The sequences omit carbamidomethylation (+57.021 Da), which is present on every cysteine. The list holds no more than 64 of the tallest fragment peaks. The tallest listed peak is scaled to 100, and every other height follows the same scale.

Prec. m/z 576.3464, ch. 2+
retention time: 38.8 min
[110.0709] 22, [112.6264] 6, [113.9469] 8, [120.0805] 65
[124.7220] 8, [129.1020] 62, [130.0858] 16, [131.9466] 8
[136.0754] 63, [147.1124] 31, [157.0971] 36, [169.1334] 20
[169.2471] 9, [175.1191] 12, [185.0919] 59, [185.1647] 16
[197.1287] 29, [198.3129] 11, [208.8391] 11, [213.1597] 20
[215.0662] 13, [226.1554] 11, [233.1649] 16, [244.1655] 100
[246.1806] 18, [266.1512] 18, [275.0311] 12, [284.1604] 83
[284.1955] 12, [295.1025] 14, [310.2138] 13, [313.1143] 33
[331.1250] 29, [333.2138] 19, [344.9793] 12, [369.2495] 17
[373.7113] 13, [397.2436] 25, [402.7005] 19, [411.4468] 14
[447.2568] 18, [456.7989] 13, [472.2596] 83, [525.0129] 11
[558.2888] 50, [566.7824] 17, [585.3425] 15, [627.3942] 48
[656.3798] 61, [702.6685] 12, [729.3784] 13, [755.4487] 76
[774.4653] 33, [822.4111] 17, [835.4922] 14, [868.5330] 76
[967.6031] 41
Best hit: SPVIVALPMPK (confidence 99%)
PTMs: none | Share of listed intensity explained: 57% | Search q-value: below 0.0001 | Organism: Flavobacterium johnsoniae
Assignments:
y1 147.1124
y2 244.1655
y4 472.2596
y5 585.3425
y6 656.3798
y7 755.4487
y8 868.5330
y9 967.6031
b2 185.0919
b3 284.1604
b4 397.2436
y1-H2O 129.1020
y1-NH3 130.0858
y2-H2O 226.1554
b3-H2O 266.1512
a2 157.0971
a4 369.2495
int. PV-CO 169.1334
int. VI-CO 185.1647
int. PV 197.1287
int. VI 213.1597
int. IVA 284.1955
int. PVI 310.2138

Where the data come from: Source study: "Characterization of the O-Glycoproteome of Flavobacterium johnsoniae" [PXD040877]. Source organism: Flavobacterium johnsoniae UW101. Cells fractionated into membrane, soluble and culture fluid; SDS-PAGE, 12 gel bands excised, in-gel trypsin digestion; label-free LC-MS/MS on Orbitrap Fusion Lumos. Sample details: strain: UW101; extract: SDS-PAGE gel bands, trypsin digest. Protein cleavage by trypsin. Acquisition was done on Orbitrap Fusion Lumos.